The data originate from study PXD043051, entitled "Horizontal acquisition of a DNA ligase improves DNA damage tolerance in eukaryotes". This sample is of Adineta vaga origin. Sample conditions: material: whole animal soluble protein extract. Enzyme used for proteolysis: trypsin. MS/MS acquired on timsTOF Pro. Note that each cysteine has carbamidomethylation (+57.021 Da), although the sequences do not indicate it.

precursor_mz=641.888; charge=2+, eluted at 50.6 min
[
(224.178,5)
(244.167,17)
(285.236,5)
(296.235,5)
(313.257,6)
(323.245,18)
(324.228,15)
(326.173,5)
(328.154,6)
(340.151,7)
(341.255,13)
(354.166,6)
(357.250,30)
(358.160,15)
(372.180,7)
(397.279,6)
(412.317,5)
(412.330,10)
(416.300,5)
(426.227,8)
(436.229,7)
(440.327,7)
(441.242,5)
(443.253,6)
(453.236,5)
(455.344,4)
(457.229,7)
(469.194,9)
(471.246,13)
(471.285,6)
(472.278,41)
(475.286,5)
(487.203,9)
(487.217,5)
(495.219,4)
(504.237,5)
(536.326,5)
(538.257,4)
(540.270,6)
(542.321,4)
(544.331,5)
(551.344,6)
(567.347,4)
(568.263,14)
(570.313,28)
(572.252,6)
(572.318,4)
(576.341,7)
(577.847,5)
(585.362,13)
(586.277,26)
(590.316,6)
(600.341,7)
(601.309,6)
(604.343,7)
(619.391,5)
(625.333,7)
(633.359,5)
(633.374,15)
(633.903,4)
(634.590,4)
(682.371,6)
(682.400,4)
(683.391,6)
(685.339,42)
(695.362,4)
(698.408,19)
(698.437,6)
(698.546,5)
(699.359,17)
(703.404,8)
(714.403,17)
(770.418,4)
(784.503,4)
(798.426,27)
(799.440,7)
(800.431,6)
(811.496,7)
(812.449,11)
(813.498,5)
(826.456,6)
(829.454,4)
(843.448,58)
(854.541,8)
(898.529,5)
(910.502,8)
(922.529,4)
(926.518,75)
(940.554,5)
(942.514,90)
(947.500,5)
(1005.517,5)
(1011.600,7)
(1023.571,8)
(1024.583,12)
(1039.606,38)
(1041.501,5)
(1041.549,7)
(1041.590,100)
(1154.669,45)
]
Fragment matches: 244.167 y2 +PK, 357.250 y3 +I, 472.278 y4 +D, 585.362 y5 +L, 714.403 y6 +E, 843.448 y7 +E, 942.514 y8 +V, 1041.590 y9 +V, 1154.669 y10 +L, 341.255 b3 +KLV, 440.327 b4 +V, 698.408 b6 +EE, 811.496 b7 +L, 926.518 b8 +D, 1039.606 b9 +I, 567.347 y5-18, 1023.571 y9-18, 224.178 b2-18, 323.245 b3-18, 324.228 b3-17, 313.257 a3, 412.330 a4, 898.529 a8, 633.374 parent-17^2, 326.173 int(DIP), 340.151 int(VEE-18), 354.166 int(EEL-18), 358.160 int(VEE), 372.180 int(EEL), 457.229 int(VVEE), 471.246 int(VEEL), 487.203 int(EELD)
Candidate sequences:
1) KLVVEELDIPK - 0.99
Matched intensity: 59%
Bond coverage: 9 of 10
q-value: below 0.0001